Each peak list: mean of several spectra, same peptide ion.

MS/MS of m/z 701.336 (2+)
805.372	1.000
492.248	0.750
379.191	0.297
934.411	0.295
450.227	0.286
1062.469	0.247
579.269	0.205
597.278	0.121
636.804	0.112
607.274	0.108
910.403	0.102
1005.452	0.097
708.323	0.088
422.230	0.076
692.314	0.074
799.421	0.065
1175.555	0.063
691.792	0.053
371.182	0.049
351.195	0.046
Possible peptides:
- EPLGAEPTDPGYR (99%)
Elemental formula: C61H92N16O22; Monoisotopic mass: 1400.6572 Da; Intensity explained: 94%; Bonds covered: 9 of 12
Peak labels: 805.372 y7; 492.248 y4; 379.191 b4-H2O; 934.411 y8; 450.227 b5-H2O; 1062.469 y10; 579.269 b6-H2O; 597.278 b6; 636.804 y12^2+; 607.274 y5; 910.403 b9; 1005.452 y9; 708.323 y6; 692.314 precursor-H2O^2+; 1175.555 y11; 371.182 int LGAE

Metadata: The sample material stems from Zea mays. Fragmentation was done with CID.